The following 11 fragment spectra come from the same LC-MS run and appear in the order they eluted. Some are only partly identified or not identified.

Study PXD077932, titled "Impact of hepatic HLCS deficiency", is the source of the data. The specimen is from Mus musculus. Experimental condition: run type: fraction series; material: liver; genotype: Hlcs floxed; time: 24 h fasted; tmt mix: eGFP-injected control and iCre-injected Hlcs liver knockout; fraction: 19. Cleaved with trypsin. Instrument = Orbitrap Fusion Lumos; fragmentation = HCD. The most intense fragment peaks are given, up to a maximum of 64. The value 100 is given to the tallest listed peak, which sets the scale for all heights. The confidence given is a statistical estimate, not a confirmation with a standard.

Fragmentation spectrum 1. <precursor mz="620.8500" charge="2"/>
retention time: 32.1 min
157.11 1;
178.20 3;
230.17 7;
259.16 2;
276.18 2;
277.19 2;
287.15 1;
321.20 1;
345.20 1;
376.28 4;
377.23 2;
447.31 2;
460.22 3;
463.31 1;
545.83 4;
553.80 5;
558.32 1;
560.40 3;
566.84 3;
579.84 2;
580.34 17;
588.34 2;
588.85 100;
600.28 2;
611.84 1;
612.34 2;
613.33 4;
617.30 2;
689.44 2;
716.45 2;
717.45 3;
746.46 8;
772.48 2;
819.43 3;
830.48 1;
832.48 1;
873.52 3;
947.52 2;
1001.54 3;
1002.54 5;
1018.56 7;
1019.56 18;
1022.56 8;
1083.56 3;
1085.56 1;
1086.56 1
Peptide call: RFTM[Oxidation]ELAK[TMT6plex] (confidence 0.80); else another sequence or form (confidence 0.20)
Fragment assignments: 376.28 is y1, 447.31 is y2, 560.40 is y3, 689.44 is y4, 772.48 is y5-CH4SO, 819.43 is y5-NH3, 873.52 is y6-CH4SO, 287.15 is b2-NH3, 617.30 is b5-CH4SO, 276.18 is a2, 377.23 is a3, 588.85 is parent-CH4SO(2+), 611.84 is parent-H2O(2+), 612.34 is parent-NH3(2+), 230.17 is cleaved tag

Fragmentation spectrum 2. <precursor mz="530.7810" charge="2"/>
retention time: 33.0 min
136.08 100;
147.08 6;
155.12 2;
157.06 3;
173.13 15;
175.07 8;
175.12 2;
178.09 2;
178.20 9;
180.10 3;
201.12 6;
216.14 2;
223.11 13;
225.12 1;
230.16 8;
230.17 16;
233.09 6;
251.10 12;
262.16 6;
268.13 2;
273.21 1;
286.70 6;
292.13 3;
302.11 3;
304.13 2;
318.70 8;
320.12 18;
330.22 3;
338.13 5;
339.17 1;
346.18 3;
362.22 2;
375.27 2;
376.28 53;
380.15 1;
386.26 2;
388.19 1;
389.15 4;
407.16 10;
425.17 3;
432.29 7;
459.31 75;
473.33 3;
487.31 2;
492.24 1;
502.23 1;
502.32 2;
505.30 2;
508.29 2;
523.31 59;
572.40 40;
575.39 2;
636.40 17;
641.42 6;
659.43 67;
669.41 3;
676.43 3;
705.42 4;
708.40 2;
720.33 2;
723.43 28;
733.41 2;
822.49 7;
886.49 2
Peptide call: SSYSLM[Oxidation]K[TMT6plex] (confidence 0.99)
Molecular formula: C43[13C]4H78N9[15N]O15S
Explained intensity: 84%
Order taken from the database: none
Fragment assignments: 376.28 is y1, 523.31 is y2, 636.40 is y3, 723.43 is y4, 362.22 is y4(2+), 886.49 is y5, 175.07 is b2, 338.13 is b3, 425.17 is b4, 459.31 is y2-CH4SO, 505.30 is y2-H2O, 572.40 is y3-CH4SO, 659.43 is y4-CH4SO, 705.42 is y4-H2O, 330.22 is y4-CH4SO(2+), 822.49 is y5-CH4SO, 157.06 is b2-H2O, 320.12 is b3-H2O, 407.16 is b4-H2O, 147.08 is a2, 173.13 is internal SL-CO, 201.12 is internal SL, 223.11 is internal SY-CO, 233.09 is internal SY-H2O, 251.10 is internal SY, 136.08 is immonium Y, 230.17 is cleaved tag

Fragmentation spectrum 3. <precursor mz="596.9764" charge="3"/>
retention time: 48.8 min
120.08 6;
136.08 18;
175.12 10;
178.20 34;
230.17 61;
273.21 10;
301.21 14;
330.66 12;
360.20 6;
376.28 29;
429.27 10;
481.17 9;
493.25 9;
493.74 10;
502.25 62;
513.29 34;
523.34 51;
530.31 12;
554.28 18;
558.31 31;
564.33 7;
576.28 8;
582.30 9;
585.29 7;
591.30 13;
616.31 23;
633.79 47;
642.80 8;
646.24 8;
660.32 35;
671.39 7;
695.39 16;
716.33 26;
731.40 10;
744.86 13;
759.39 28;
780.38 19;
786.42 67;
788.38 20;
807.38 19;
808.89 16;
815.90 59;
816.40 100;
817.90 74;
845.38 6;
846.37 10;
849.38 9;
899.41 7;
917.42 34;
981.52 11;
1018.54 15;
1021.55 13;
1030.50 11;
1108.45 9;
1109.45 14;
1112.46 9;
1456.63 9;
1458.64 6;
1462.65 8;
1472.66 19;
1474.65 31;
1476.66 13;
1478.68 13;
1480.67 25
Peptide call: [TMT6plex]-AQEIDQTNDFK[TMT6plex] plus a sodium ion in place of a proton (+21.982 Da), site not determined (confidence 0.90)
Fragment assignments: 376.28 is y1, 523.34 is y2, 981.52 is y6, 616.31 is y8(2+), 744.86 is y10(2+), 301.21 is b1, 429.27 is b2, 558.31 is b3, 671.39 is b4, 273.21 is a1, 530.31 is a3, 591.30 is parent-NH3(3+), 120.08 is immonium F, 230.17 is cleaved tag

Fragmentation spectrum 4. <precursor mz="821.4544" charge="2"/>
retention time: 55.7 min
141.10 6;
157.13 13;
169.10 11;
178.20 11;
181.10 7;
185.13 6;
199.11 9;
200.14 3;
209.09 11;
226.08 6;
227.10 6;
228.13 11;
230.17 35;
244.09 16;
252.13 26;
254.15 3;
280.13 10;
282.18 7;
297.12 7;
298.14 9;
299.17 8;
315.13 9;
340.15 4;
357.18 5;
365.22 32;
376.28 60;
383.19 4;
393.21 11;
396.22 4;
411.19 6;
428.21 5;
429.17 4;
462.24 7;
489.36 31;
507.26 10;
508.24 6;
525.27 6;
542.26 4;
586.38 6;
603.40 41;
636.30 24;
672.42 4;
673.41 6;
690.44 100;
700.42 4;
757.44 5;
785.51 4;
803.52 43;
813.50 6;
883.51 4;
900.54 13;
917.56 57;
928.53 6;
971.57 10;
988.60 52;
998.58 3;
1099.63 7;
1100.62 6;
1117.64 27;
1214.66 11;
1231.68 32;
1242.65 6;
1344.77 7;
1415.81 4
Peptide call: EPALNEANLSNLK[TMT6plex] (confidence 0.99)
Molecular formula: C68[13C]4H121N18[15N]O24
Explained intensity: 85%
Order taken from the database: E1-P2
Fragment assignments: 376.28 is y1, 489.36 is y2, 603.40 is y3, 690.44 is y4, 803.52 is y5, 917.56 is y6, 988.60 is y7, 1117.64 is y8, 1231.68 is y9, 1344.77 is y10, 1415.81 is y11, 227.10 is b2, 298.14 is b3, 525.27 is b5, 586.38 is y3-NH3, 672.42 is y4-H2O, 673.41 is y4-NH3, 785.51 is y5-H2O, 900.54 is y6-NH3, 971.57 is y7-NH3, 1099.63 is y8-H2O, 1100.62 is y8-NH3, 1214.66 is y9-NH3, 209.09 is b2-H2O, 280.13 is b3-H2O, 393.21 is b4-H2O, 507.26 is b5-H2O, 508.24 is b5-NH3, 636.30 is b6-H2O, 199.11 is a2, 141.10 is internal PA-CO, 157.13 is internal AL-CO, 169.10 is internal PA, 185.13 is internal AL, 200.14 is internal LN-CO, 226.08 is internal NE-H2O, 228.13 is internal LN, 244.09 is internal NE, 282.18 is internal PAL, 297.12 is internal NEA-H2O, 299.17 is internal ALN, 315.13 is internal NEA, 357.18 is internal LNE, 396.22 is internal PALN, 428.21 is internal ALNE, 429.17 is internal NEAN, 230.17 is cleaved tag

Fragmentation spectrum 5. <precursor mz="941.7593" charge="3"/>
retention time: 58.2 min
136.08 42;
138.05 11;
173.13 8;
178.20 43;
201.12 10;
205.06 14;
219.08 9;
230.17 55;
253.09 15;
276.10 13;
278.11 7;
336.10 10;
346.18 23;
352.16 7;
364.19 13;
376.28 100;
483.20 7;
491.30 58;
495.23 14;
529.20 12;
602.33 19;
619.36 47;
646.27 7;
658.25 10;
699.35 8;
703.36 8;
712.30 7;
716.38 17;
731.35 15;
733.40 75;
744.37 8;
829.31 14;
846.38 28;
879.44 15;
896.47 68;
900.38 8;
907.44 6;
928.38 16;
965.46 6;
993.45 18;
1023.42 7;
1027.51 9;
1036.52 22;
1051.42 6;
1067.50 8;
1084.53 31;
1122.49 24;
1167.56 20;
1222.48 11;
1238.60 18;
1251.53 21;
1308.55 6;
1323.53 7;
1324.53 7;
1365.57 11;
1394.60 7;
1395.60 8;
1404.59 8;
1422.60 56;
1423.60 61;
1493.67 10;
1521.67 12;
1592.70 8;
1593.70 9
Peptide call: VTYMVHDFEEGGGVAM[Oxidation]GMYNQDK[TMT6plex] (confidence 0.99)
Molecular formula: C119[13C]4H184N29[15N]O40S3
Explained intensity: 84%
Order taken from the database: V1-T2, V5-H6
Fragment assignments: 376.28 is y1, 491.30 is y2, 619.36 is y3, 733.40 is y4, 896.47 is y5, 1027.51 is y6, 1084.53 is y7, 201.12 is b2, 364.19 is b3, 495.23 is b4, 731.35 is b6, 846.38 is b7, 993.45 is b8, 1122.49 is b9, 1251.53 is b10, 1308.55 is b11, 1365.57 is b12, 1422.60 is b13, 1521.67 is b14, 1592.70 is b15, 602.33 is y3-NH3, 716.38 is y4-NH3, 879.44 is y5-NH3, 1067.50 is y7-NH3, 1167.56 is y8-CH4SO, 1238.60 is y9-CH4SO, 346.18 is b3-H2O, 1404.59 is b13-H2O, 173.13 is a2, 703.36 is a6, 965.46 is a8, 1394.60 is a13, 1493.67 is a14, 205.06 is internal M[Oxidation]G, 219.08 is internal AM[Oxidation], 253.09 is internal HD, 276.10 is internal AM[Oxidation]G, 278.11 is internal YN, 336.10 is internal M[Oxidation]GM, 352.16 is internal VHD, 483.20 is internal MVHD, 529.20 is internal HDFE, 136.08 is immonium Y, 230.17 is cleaved tag, 1395.60 is a13 13C, 1423.60 is b13 13C, 1593.70 is b15 13C

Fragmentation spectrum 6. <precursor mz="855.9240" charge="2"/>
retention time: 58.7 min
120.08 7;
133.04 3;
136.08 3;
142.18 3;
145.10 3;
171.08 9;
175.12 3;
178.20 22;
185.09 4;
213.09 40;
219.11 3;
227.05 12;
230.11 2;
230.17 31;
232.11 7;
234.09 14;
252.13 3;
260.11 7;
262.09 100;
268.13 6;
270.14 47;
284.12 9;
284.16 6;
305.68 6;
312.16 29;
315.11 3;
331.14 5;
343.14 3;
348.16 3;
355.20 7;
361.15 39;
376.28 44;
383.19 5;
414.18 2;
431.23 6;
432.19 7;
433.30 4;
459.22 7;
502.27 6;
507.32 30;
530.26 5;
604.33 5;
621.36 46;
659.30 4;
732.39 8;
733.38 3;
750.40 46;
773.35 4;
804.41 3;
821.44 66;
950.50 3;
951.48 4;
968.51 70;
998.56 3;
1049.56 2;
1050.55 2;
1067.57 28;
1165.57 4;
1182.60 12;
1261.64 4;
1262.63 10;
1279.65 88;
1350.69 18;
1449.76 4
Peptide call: TC[Carbamidomethyl]VAPDVFAENMK[TMT6plex] (confidence 0.99)
Molecular formula: C71[13C]4H120N17[15N]O23S2
Explained intensity: 84%
Order taken from the database: T1-C2
Fragment assignments: 376.28 is y1, 507.32 is y2, 621.36 is y3, 750.40 is y4, 821.44 is y5, 968.51 is y6, 1067.57 is y7, 1182.60 is y8, 1279.65 is y9, 1350.69 is y10, 1449.76 is y11, 262.09 is b2, 361.15 is b3, 432.19 is b4, 604.33 is y3-NH3, 732.39 is y4-H2O, 733.38 is y4-NH3, 804.41 is y5-NH3, 950.50 is y6-H2O, 951.48 is y6-NH3, 1049.56 is y7-H2O, 1050.55 is y7-NH3, 1165.57 is y8-NH3, 1261.64 is y9-H2O, 1262.63 is y9-NH3, 343.14 is b3-H2O, 414.18 is b4-H2O, 234.09 is a2, 185.09 is internal PD-CO, 213.09 is internal PD, 219.11 is internal FA, 232.11 is internal C[Carbamidomethyl]V-CO, 260.11 is internal C[Carbamidomethyl]V, 284.12 is internal APD, 312.16 is internal PDV, 331.14 is internal C[Carbamidomethyl]VA, 348.16 is internal FAE, 383.19 is internal VAPD, 459.22 is internal PDVF, 530.26 is internal PDVFA, 659.30 is internal PDVFAE, 120.08 is immonium F, 133.04 is immonium C(cam), 230.17 is cleaved tag

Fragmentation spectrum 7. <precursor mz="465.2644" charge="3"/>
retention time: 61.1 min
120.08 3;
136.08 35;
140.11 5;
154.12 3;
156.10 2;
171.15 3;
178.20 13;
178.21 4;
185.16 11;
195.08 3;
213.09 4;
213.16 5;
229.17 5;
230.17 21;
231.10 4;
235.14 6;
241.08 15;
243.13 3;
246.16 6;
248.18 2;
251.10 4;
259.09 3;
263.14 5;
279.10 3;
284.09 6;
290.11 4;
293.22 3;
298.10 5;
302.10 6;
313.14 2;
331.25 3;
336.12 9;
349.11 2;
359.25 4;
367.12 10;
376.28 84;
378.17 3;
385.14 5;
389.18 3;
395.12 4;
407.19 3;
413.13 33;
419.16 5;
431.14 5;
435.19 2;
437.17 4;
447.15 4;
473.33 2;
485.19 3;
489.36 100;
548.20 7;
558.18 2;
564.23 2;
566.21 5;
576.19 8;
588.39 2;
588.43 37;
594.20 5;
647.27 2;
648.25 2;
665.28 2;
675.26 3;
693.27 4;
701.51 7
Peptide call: EEGDYVLVLK[TMT6plex] (confidence 0.99)
Molecular formula: C61[13C]4H105N12[15N]O20
Explained intensity: 77%
Order taken from the database: G3-D4
Fragment assignments: 376.28 is y1, 489.36 is y2, 588.43 is y3, 701.51 is y4, 259.09 is b2, 431.14 is b4, 594.20 is b5, 693.27 is b6, 359.25 is y1-NH3, 241.08 is b2-H2O, 298.10 is b3-H2O, 413.13 is b4-H2O, 576.19 is b5-H2O, 675.26 is b6-H2O, 231.10 is a2, 566.21 is a5, 665.28 is a6, 185.16 is internal VL-CO, 213.16 is internal VL, 235.14 is internal YV-CO, 251.10 is internal DY-CO, 263.14 is internal YV, 279.10 is internal DY, 284.09 is internal EGD-H2O, 302.10 is internal EGD, 336.12 is internal GDY, 378.17 is internal DYV, 435.19 is internal GDYV, 136.08 is immonium Y, 230.17 is cleaved tag

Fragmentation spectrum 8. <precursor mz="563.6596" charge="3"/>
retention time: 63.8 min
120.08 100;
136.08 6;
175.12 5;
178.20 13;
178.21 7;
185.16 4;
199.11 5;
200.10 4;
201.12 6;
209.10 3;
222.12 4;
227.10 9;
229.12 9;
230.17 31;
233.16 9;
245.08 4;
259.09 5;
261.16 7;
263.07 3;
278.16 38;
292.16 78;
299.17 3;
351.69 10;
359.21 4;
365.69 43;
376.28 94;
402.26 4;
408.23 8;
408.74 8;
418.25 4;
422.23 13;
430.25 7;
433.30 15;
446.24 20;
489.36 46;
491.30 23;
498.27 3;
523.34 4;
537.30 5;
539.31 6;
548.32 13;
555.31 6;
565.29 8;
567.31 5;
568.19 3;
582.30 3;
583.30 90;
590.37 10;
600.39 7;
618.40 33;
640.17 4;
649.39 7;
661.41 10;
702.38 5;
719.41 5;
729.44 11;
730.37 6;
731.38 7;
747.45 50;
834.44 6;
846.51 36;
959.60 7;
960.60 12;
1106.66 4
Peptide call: [TMT6plex]-EAH[Oxidation]FLVEELK[TMT6plex] (confidence 0.70); else another sequence or form (confidence 0.30)
Fragment assignments: 376.28 is y1, 489.36 is y2, 618.40 is y3, 747.45 is y4, 846.51 is y5, 959.60 is y6, 1106.66 is y7, 359.21 is b1, 430.25 is b2, 583.30 is b3, 292.16 is b3(2+), 730.37 is b4, 365.69 is b4(2+), 422.23 is b5(2+), 600.39 is y3-H2O, 729.44 is y4-H2O, 565.29 is b3-H2O, 402.26 is a2, 555.31 is a3, 702.38 is a4, 201.12 is internal VE-CO, 229.12 is internal VE, 233.16 is internal FL-CO, 259.09 is internal EE, 261.16 is internal FL, 120.08 is immonium F, 230.17 is cleaved tag

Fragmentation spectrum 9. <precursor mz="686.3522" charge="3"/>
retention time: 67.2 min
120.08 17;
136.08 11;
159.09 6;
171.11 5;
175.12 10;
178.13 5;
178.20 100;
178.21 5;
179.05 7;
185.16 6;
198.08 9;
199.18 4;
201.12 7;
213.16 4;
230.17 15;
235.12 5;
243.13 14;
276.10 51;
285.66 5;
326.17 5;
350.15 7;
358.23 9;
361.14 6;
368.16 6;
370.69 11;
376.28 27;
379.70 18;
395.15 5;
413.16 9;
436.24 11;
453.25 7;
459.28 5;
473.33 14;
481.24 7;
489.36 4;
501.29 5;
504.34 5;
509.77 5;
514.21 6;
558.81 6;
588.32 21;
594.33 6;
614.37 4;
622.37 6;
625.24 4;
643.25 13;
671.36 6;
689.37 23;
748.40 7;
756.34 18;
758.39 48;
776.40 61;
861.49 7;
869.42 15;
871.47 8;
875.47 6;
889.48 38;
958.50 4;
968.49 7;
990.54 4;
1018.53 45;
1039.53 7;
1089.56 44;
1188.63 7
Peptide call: [TMT6plex]-QTETSLEAVLLETHPC[Carbamidomethyl] (confidence 0.99)
Molecular formula: C85[13C]4H146N21[15N]O31S
Explained intensity: 63%
Order taken from the database: none
Fragment assignments: 179.05 is y1, 276.10 is y2, 413.16 is y3, 514.21 is y4, 643.25 is y5, 756.34 is y6, 869.42 is y7, 968.49 is y8, 1039.53 is y9, 358.23 is b1, 459.28 is b2, 588.32 is b3, 689.37 is b4, 776.40 is b5, 889.48 is b6, 1018.53 is b7, 1089.56 is b8, 1188.63 is b9, 395.15 is y3-H2O, 625.24 is y5-H2O, 671.36 is b4-H2O, 758.39 is b5-H2O, 871.47 is b6-H2O, 748.40 is a5, 861.49 is a6, 990.54 is a7, 171.11 is internal AV, 185.16 is internal VL-CO, 201.12 is internal SL, 213.16 is internal VL, 235.12 is internal HP, 243.13 is internal LE, 350.15 is internal ETH-H2O, 368.16 is internal ETH, 481.24 is internal LETH, 230.17 is cleaved tag

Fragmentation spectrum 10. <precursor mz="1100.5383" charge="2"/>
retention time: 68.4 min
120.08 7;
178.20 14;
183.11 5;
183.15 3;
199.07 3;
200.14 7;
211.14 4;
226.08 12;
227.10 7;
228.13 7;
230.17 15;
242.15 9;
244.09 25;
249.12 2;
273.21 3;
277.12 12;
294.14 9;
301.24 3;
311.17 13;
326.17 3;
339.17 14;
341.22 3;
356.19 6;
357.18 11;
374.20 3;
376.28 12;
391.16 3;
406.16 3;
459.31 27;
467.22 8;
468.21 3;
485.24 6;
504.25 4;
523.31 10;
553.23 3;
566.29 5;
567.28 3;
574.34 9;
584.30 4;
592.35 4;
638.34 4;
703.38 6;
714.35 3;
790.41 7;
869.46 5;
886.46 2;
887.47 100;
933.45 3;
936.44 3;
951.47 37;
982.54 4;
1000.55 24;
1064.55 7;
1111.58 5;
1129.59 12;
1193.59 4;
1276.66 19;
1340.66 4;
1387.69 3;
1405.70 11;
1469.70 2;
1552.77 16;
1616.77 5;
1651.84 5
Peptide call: ENIQVFEFELPSEDM[Oxidation]K[TMT6plex] (confidence 0.99)
Molecular formula: C95[13C]4H151N20[15N]O33S
Explained intensity: 77%
Order taken from the database: E1-N2, P11-E13
Fragment assignments: 376.28 is y1, 523.31 is y2, 638.34 is y3, 951.47 is y6, 1064.55 is y7, 1193.59 is y8, 1340.66 is y9, 1469.70 is y10, 1616.77 is y11, 244.09 is b2, 357.18 is b3, 485.24 is b4, 584.30 is b5, 459.31 is y2-CH4SO, 574.34 is y3-CH4SO, 703.38 is y4-CH4SO, 790.41 is y5-CH4SO, 887.47 is y6-CH4SO, 933.45 is y6-H2O, 1000.55 is y7-CH4SO, 1129.59 is y8-CH4SO, 1276.66 is y9-CH4SO, 1405.70 is y10-CH4SO, 1552.77 is y11-CH4SO, 1651.84 is y12-CH4SO, 226.08 is b2-H2O, 339.17 is b3-H2O, 467.22 is b4-H2O, 468.21 is b4-NH3, 566.29 is b5-H2O, 567.28 is b5-NH3, 714.35 is b6-NH3, 341.22 is internal IQV, 356.19 is internal NIQ, 406.16 is internal EFE, 504.25 is internal QVFE, 553.23 is internal FEFE, 120.08 is immonium F, 230.17 is cleaved tag

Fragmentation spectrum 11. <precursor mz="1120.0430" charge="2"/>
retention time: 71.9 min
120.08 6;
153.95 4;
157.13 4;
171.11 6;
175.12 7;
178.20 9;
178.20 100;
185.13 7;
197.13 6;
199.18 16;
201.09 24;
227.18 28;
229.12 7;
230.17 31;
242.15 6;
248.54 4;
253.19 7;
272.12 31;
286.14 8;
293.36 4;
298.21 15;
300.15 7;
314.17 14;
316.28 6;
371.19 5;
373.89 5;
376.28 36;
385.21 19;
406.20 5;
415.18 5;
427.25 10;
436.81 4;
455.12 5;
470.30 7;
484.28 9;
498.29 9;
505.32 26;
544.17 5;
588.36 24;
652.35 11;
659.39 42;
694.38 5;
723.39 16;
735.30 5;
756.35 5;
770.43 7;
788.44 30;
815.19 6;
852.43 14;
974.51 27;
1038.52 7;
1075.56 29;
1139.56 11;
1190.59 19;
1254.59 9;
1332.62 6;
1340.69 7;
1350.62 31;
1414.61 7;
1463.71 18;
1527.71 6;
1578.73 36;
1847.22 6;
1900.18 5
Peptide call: LLAEAVDLC[Carbamidomethyl]DTWEAM[Oxidation]EK[TMT6plex] (confidence 0.99)
Molecular formula: C94[13C]4H156N21[15N]O33S2
Explained intensity: 68%
Order taken from the database: V6-D7
Fragment assignments: 376.28 is y1, 505.32 is y2, 652.35 is y3, 723.39 is y4, 852.43 is y5, 1038.52 is y6, 1139.56 is y7, 1254.59 is y8, 1414.61 is y9, 1527.71 is y10, 227.18 is b2, 298.21 is b3, 427.25 is b4, 498.29 is b5, 588.36 is y3-CH4SO, 659.39 is y4-CH4SO, 788.44 is y5-CH4SO, 974.51 is y6-CH4SO, 1075.56 is y7-CH4SO, 1190.59 is y8-CH4SO, 1350.62 is y9-CH4SO, 1463.71 is y10-CH4SO, 1578.73 is y11-CH4SO, 694.38 is b7-H2O, 199.18 is a2, 470.30 is a5, 272.12 is internal AEA, 286.14 is internal AVD, 300.15 is internal EAV, 314.17 is internal LAE, 371.19 is internal AEAV, 385.21 is internal LAEA, 415.18 is internal EAVD, 230.17 is cleaved tag